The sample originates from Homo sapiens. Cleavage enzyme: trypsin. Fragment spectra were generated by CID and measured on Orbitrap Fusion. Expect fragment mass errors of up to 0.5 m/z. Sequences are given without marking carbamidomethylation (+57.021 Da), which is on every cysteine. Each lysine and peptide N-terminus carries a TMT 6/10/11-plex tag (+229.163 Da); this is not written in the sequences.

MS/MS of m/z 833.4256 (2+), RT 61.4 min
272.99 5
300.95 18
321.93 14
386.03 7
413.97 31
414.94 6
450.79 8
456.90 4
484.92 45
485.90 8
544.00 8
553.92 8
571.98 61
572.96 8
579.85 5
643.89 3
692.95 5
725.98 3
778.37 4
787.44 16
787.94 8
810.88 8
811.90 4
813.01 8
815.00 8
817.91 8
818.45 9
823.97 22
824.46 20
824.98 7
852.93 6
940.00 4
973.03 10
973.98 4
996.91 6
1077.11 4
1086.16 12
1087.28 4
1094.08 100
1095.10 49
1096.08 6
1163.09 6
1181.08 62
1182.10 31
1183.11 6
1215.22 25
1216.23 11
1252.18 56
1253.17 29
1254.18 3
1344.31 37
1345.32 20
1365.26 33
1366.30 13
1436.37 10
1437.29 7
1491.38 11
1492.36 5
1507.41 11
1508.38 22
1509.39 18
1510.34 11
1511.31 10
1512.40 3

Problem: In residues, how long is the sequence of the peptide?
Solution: 13 residues long.

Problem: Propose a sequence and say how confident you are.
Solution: ALASPGSCLEEFR [99%]

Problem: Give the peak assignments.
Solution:
* 321.93 = y2
* 450.79 = y3
* 579.85 = y4
* 692.95 = y5
* 852.93 = y6
* 940.00 = y7
* 1094.08 = y9
* 1181.08 = y10
* 1252.18 = y11
* 1365.26 = y12
* 300.95 = b1
* 413.97 = b2
* 484.92 = b3
* 571.98 = b4
* 725.98 = b6
* 813.01 = b7
* 973.03 = b8
* 1086.16 = b9
* 1215.22 = b10
* 1344.31 = b11
* 1491.38 = b12
* 1077.11 = y9-NH3
* 1163.09 = y10-H2O
* 553.92 = b4-H2O
* 272.99 = a1
* 386.03 = a2
* 456.90 = a3
* 544.00 = a4
* 823.97 = precursor-H2O^2
* 414.94 = b2+i
* 485.90 = b3+i
* 572.96 = b4+i
* 973.98 = b8+i
* 1087.28 = b9+i
* 1095.10 = y9+i
* 1182.10 = y10+i
* 1216.23 = b10+i
* 1253.17 = y11+i
* 1345.32 = b11+i
* 1366.30 = y12+i
* 1492.36 = b12+i

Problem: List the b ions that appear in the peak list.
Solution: b1, b2, b3, b4, b6, b7, b8, b9, b10, b11 and b12.